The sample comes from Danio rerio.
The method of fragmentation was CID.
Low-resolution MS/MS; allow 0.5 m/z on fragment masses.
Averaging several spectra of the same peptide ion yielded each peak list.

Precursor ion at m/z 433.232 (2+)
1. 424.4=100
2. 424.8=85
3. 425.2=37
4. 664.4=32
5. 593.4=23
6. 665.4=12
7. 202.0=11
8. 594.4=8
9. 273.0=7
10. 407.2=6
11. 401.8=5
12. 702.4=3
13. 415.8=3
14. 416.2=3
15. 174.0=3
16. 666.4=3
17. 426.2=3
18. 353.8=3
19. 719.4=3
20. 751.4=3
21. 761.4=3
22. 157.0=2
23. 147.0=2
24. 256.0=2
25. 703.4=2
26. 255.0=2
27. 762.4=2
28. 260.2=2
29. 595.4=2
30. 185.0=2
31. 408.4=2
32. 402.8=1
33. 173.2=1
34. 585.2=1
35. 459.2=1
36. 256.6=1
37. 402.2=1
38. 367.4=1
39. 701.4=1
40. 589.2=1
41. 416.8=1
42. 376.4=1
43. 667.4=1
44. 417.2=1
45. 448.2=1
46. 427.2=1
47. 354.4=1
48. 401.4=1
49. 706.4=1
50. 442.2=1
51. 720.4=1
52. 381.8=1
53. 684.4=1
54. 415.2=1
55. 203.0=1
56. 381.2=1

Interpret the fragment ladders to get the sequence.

The precursor m/z of 433.232 at charge 2+ translates to a neutral mass of 864.449 Da.

The y series goes from the C-terminus, and its starting value is water plus a proton (19.018):
y1 147.0: +128.0 = K/Q
y3 407.2: +260.2 = a gap that fits E + M, or F + L/I, or L/I + M(+15.99), or P + Y (order open)
y4 593.4: +186.2 = W
y5 664.4: +71.0 = A
y6 751.4: +87.0 = S
Remaining mass between the last y ion and MH+: 114.1 = N

Series: b; read from: N-terminus; start: a proton (1.007):
b2 202.0: +201.0 = a gap that fits N + S (order open)
b3 273.0: +71.0 = A
b 719.4: +446.4 = unidentified residues
What remains between the final b ion and the whole peptide (MH+, less water)? 128.0 = K/Q

These singly charged ions give only part of the sequence: NSAW{260.2}(K/Q).

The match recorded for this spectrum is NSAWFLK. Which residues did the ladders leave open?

The gap of 260.2 is FL, calculated 260.152.
Peptide mass: 864.449 Da (calculated).

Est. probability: 0.99
Fragment assignments: precursor-H2O^2 = 424.4, y5 = 664.4, y4 = 593.4, y5+i = 665.4, b2 = 202.0, y4+i = 594.4, b3 = 273.0, y3 = 407.2, b6-NH3 = 702.4, a2 = 174.0, b6 = 719.4, y6 = 751.4, y1 = 147.0, b3-NH3 = 256.0, b6-NH3+i = 703.4, y3+i = 408.4, b6+i = 720.4